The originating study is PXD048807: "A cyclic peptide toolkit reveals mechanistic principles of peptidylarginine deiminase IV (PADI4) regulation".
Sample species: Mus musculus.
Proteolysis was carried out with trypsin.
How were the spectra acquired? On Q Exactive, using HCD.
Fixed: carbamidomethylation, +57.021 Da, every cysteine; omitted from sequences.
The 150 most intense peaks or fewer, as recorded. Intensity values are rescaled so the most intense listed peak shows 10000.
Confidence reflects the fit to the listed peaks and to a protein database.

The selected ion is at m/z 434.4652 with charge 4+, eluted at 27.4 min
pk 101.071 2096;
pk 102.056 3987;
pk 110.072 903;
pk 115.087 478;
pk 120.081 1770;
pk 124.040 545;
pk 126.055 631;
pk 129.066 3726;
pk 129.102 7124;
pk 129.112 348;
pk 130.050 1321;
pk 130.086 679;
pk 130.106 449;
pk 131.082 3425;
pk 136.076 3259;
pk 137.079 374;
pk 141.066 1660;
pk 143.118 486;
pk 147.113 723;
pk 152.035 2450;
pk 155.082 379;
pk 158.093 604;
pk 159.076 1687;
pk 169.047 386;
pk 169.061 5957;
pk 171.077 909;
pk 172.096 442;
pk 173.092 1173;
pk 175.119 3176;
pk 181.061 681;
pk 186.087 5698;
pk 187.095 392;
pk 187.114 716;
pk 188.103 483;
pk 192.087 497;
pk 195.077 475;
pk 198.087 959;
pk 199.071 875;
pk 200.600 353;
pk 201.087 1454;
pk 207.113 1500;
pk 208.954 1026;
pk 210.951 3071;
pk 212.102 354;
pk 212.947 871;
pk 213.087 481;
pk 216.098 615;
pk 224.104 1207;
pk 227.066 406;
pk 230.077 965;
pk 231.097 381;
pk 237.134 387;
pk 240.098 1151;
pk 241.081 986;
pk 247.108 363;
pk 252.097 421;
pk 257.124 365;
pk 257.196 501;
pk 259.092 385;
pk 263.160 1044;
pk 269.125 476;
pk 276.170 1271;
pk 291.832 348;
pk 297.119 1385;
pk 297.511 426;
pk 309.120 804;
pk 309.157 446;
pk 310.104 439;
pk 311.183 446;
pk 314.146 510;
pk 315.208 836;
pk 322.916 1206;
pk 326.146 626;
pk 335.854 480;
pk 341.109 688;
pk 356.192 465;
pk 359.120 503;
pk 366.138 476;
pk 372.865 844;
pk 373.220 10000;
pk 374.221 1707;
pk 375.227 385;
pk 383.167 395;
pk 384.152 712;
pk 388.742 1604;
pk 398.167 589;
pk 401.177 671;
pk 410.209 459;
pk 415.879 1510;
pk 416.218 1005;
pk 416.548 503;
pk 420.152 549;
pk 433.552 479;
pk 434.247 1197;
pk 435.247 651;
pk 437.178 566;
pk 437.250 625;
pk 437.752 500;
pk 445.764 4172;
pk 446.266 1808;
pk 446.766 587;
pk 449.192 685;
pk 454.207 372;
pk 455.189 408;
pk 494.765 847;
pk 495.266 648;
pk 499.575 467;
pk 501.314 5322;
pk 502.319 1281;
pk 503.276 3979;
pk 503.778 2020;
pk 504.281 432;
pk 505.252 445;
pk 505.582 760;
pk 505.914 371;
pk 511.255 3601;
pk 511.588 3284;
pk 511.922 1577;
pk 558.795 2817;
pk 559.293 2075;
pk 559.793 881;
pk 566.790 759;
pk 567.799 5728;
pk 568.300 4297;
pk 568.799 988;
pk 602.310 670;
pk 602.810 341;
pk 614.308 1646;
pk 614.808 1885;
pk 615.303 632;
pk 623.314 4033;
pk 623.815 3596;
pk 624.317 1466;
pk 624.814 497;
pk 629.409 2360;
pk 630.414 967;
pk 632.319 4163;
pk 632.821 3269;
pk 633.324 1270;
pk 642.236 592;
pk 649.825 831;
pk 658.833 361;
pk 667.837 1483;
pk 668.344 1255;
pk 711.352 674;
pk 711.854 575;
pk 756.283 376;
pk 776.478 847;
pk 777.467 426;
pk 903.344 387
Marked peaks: 175.119 (y_1 +R), 276.170 (y_2 +T), 373.220 (y_3 +P), 187.114 (y_3^2), 501.314 (y_4 +K), 629.409 (y_5 +K), 315.208 (y_5^2), 776.478 (y_6 +F), 388.742 (y_6^2), 445.764 (y_7^2 +N), 297.511 (y_7^3), 503.276 (y_8^2 +D), 335.854 (y_8^3), 567.799 (y_9^2 +E), 632.319 (y_10^2 +E), 667.837 (y_11^2 +A), 711.352 (y_12^2 +S), 186.087 (b_2 +GQ), 314.146 (b_3 +Q), 401.177 (b_4 +S), 356.192 (y_3-NH3), 437.250 (y_7-NH3^2), 494.765 (y_8-NH3^2), 558.795 (y_9-H2O^2), 623.314 (y_10-H2O^2), 658.833 (y_11-H2O^2), 169.061 (b_2-NH3), 297.119 (b_3-NH3), 383.167 (b_4-H2O), 384.152 (b_4-NH3), 454.207 (b_5-H2O), 455.189 (b_5-NH3), 158.093 (a_2), 131.082 (SA-CO internal), 141.066 (SA-H2O internal), 159.076 (SA internal), 173.092 (AE-CO internal), 188.103 (QS-CO internal), 198.087 (QS-H2O internal), 201.087 (AE internal), 216.098 (QS internal), 230.077 (DN internal), 231.097 (EE-CO internal), 241.081 (EE-H2O internal), 257.124 (QQ internal), 257.196 (KK internal), 259.092 (EE internal), 341.109 (EDN-H2O internal), 359.120 (EDN internal), 101.071 (imm. Q), 102.056 (imm. E), 120.081 (imm. F), 129.112 (imm. R), 374.221 (y_3 isotope), 375.227 (y_3 2nd isotope), 437.752 (y_7-NH3^2 isotope), 446.266 (y_7^2 isotope), 446.766 (y_7^2 2nd isotope), 495.266 (y_8-NH3^2 isotope), 502.319 (y_4 isotope), 503.778 (y_8^2 isotope), 504.281 (y_8^2 2nd isotope), 559.293 (y_9-H2O^2 isotope), 559.793 (y_9-H2O^2 2nd isotope), 568.300 (y_9^2 isotope), 568.799 (y_9^2 2nd isotope), 623.815 (y_10-H2O^2 isotope), 624.317 (y_10-H2O^2 2nd isotope), 624.814 (y_10-H2O^2 3rd isotope), 630.414 (y_5 isotope), 632.821 (y_10^2 isotope), 633.324 (y_10^2 2nd isotope), 668.344 (y_11^2 isotope), 711.854 (y_12^2 isotope)
Rank 1: GQQSAEEDNFKKPTR
Chance of being right: 0.99
Molecular formula: C72H115N23O27
Monoisotopic mass: 1733.8333 Da
Share of listed intensity explained: 63%
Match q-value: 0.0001
Protein: Mortality factor 4-like protein 2 (Morf4l2, Q9R0Q4)
Location: 12-26
Organism: Mus musculus
Precursor neutral mass: 1733.832 Da
Stretches of unproven order: G1-Q2